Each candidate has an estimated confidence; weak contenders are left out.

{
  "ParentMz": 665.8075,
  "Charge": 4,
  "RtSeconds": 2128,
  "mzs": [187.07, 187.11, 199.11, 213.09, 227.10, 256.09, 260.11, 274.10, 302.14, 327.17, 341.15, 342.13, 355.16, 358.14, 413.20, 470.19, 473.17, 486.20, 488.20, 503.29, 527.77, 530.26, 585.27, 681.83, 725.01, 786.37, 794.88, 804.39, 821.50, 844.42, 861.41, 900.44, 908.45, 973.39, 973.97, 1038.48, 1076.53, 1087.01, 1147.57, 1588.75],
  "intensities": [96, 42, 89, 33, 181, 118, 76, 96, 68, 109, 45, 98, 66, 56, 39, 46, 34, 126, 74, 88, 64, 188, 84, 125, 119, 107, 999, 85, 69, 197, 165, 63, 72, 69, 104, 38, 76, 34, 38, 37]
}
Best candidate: ADSVDPEMQVPENTASKGEGDAKER
Posterior probability: 99%
Modifications: none
Elemental formula: C107H174N32O45S
Error: -0.8 ppm
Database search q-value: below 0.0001
Protein match: Nuclear receptor corepressor 1 (Ncor1, Q60974)
Residues: 834-858
Measured neutral mass: 2659.201 Da
Peak annotations: 187.07 b2, 187.11 internal SV, 199.11 internal PE-CO, 213.09 internal DP, 227.10 internal PE, 256.09 b3-H2O, 260.11 internal MQ, 274.10 b3, 302.14 internal DSV, 341.15 internal PEN, 342.13 internal DPE, 355.16 b4-H2O, 358.14 internal PEM, 470.19 b5-H2O, 473.17 internal DPEM, 486.20 internal PEMQ, 488.20 b5, 503.29 y4, 530.26 y15+++, 585.27 internal PEMQV, 681.83 y13++, 725.01 y20+++, 786.37 y7-H2O, 794.88 y15++, 804.39 y7, 844.42 y16++, 861.41 y8, 908.45 y17++, 973.39 b9, 973.97 y18++, 1038.48 y19++, 1076.53 y10, 1087.01 y20++, 1147.57 y11, 1588.75 y15

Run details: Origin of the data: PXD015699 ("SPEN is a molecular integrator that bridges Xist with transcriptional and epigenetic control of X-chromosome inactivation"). The biological material was derived from Mus musculus. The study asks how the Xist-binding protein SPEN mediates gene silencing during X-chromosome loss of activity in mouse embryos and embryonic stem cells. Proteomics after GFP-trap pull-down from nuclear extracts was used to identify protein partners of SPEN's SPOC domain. Conditions of this sample: material: nuclear extract; extract: GFP-trap immunoprecipitate. The proteins underwent trypsin digestion. Instrument used: Q Exactive HF-X. Fragmentation used: HCD.